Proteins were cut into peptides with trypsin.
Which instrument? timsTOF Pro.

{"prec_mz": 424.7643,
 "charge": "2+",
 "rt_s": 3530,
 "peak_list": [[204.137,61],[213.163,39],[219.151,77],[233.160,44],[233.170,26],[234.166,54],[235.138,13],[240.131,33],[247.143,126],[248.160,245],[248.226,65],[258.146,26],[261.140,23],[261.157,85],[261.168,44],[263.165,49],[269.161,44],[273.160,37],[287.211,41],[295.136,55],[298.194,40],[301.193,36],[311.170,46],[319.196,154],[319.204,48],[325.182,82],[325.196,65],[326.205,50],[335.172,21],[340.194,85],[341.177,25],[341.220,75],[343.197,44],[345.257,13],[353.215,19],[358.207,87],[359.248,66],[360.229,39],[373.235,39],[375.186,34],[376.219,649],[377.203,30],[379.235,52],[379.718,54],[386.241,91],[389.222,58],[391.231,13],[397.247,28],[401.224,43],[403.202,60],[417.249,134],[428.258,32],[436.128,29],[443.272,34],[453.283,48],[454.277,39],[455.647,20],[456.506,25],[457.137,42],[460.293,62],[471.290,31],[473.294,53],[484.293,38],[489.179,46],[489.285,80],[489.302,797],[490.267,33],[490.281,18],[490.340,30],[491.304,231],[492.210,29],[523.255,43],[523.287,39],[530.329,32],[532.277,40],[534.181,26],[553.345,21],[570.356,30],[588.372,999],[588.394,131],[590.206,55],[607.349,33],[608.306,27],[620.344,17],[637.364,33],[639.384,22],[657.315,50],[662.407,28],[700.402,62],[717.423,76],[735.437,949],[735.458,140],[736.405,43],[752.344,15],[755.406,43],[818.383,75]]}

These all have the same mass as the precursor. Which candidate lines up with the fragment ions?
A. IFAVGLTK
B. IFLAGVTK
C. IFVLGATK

Answer C: IFVLGATK. Ion matches (b and y): 4 for A, 4 for B and 9 for C.

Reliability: 0.99
Marked peaks: 247.14: internal FV, 248.16: y2, 261.16: b2, 319.20: y3, 341.22: internal VLGA, 343.20: internal LGAT, 358.21: y4-H2O, 360.23: b3, 376.22: y4, 417.25: internal FVLG, 471.29: y5-H2O, 489.30: y5, 530.33: b5, 570.36: y6-H2O, 588.37: y6, 717.42: y7-H2O, 735.44: y7